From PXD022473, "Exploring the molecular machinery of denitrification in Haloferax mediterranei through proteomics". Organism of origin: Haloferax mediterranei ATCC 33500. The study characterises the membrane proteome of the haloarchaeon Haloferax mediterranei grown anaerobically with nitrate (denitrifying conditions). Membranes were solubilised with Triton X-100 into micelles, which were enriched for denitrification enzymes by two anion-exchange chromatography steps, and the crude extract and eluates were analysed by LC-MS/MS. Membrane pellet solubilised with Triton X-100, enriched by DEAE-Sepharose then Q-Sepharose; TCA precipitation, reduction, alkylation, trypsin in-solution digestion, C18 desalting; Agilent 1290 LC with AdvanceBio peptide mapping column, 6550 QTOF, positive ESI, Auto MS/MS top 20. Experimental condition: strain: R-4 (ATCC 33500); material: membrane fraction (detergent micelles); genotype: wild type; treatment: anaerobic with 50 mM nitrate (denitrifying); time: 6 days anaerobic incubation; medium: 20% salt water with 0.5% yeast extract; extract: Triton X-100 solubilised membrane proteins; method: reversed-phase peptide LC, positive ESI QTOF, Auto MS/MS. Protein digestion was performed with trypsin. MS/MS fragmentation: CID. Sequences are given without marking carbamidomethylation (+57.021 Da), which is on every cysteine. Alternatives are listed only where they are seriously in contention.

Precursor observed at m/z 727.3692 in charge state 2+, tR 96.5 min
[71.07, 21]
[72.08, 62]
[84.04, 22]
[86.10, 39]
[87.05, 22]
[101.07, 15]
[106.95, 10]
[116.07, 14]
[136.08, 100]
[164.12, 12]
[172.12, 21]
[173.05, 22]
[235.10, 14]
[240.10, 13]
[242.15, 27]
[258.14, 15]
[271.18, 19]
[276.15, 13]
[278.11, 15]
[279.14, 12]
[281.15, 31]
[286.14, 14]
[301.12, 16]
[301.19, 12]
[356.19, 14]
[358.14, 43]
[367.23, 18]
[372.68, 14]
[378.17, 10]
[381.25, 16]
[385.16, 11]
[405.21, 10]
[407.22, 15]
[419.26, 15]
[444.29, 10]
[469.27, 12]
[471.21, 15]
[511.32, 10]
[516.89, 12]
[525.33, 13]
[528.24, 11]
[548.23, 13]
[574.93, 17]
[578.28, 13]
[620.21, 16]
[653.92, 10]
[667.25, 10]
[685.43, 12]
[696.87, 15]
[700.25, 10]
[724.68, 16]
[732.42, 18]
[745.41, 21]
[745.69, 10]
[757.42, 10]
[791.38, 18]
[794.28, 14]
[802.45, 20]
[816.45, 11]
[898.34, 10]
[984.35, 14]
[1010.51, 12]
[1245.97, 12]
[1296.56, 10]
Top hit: [Carbamyl]-EQGIGGQIIAYVY (prob. 90%)
Molecular formula: C66H100N16O21 | Precursor error: -0.7 ppm | Share of listed intensity explained: 35% | Backbone bonds with an ion: 7 of 12 | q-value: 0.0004 | Protein's organism: Haloferax mediterranei | Observed mass: 1452.724 Da | Residues whose order the peaks leave open: G6-A10, V12-Y13
Identified fragments: 281.15 y2 | 173.05 b1 | 301.12 b2 | 358.14 b3 | 471.21 b4 | 528.24 b5 | 1010.51 b10 | 72.08 imm(V) | 84.04 imm(E-H2O) | 86.10 imm(L/I) | 101.07 imm(Q) | 136.08 imm(Y)